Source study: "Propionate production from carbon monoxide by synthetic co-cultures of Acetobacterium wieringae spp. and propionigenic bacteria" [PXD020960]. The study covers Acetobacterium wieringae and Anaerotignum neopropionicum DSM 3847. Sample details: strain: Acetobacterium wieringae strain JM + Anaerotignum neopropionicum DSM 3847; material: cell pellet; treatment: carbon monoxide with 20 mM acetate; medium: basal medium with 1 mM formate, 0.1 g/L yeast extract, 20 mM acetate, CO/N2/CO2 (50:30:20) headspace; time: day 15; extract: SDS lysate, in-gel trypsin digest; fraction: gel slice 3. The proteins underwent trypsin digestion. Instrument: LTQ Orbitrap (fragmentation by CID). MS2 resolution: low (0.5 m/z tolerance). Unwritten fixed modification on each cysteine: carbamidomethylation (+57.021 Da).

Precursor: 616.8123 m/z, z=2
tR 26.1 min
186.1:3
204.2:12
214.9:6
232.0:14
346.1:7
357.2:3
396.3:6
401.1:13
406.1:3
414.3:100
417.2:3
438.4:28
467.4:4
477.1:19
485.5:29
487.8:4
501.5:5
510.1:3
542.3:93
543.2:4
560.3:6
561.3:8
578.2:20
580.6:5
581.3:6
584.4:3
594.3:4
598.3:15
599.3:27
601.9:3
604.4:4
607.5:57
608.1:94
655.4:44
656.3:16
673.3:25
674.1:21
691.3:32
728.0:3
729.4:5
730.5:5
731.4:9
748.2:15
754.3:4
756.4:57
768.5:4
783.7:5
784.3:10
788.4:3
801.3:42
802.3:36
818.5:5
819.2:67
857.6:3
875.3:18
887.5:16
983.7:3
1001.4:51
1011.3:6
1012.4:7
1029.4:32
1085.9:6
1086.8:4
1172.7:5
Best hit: ACNMTLGAPIGK
ID confidence: very strong, 99%
Modifications: only the fixed ones
Formula: C51H89N15O16S2
Error: +3.8 ppm
Share of listed intensity explained: 70%
Bonds covered: 9 of 11
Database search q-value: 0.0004
From protein: Propanediol utilization microcompartment protein PduB (pduB, A0A1F2PF52)
Location: 164-175
Protein's organism: Acetobacterium wieringae
Identified fragments:
204.2 y_2
414.3 y_4
485.5 y_5
542.3 y_6
655.4 y_7
756.4 y_8
887.5 y_9
1001.4 y_10
581.3 y_11(2+)
232.0 b_2
346.1 b_3
477.1 b_4
578.2 b_5
691.3 b_6
748.2 b_7
819.2 b_8
1029.4 b_10
186.1 y_2-H2O
467.4 y_5-H2O
560.3 b_5-H2O
561.3 b_5-NH3
673.3 b_6-H2O
801.3 b_8-H2O
1012.4 b_10-NH3
608.1 prec-H2O(2+)
543.2 y_6 13C
656.3 y_7 13C